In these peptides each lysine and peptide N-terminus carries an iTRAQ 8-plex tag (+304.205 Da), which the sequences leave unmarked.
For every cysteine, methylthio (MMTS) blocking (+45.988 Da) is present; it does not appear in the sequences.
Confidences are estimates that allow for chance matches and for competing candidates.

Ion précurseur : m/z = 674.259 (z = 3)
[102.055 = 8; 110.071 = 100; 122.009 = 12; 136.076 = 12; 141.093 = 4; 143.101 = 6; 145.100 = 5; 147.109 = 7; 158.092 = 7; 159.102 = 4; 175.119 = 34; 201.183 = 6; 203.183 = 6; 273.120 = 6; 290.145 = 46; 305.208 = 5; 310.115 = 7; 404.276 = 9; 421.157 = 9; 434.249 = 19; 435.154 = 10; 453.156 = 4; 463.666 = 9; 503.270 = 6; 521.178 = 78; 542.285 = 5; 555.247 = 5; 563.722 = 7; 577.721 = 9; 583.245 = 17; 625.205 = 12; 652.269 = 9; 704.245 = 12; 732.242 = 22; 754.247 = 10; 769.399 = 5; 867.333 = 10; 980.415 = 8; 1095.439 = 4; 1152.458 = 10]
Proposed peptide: ECCHGDLLECADDR - confident
Modified residues: only the fixed ones
Calculated monoisotopic mass: 2019.7594 Da
Explained intensity: 79%
Bond coverage: 11 of 13
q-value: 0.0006
Neutral mass: 2019.755 Da
Order not fixed by the main ion series: C10-D12
Assigned peaks:
110.071  H immonium
521.178  b6²⁺
290.145  y2
175.119  y1
732.242  b3
434.249  b1
583.245  b2
704.245  a3
625.205  y5
435.154  b4²⁺
1152.458  y10
754.247  y6
867.333  y7
463.666  b5²⁺
577.721  b7²⁺
980.415  y8
102.055  E immonium
310.115  int(HGD)
158.092  y1-NH3
273.120  y2-NH3
555.247  a2
1095.439  y9

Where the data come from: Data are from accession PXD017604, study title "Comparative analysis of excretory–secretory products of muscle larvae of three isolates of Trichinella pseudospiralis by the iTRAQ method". The sample material stems from Trichinella pseudospiralis. Sample details: material: excretory-secretory products of muscle larvae; time: muscle larva stage; isolates mixed: USA, Australia, Russia (2 channels each). Proteins were subjected to digestion with trypsin. Spectra were acquired on Q Exactive.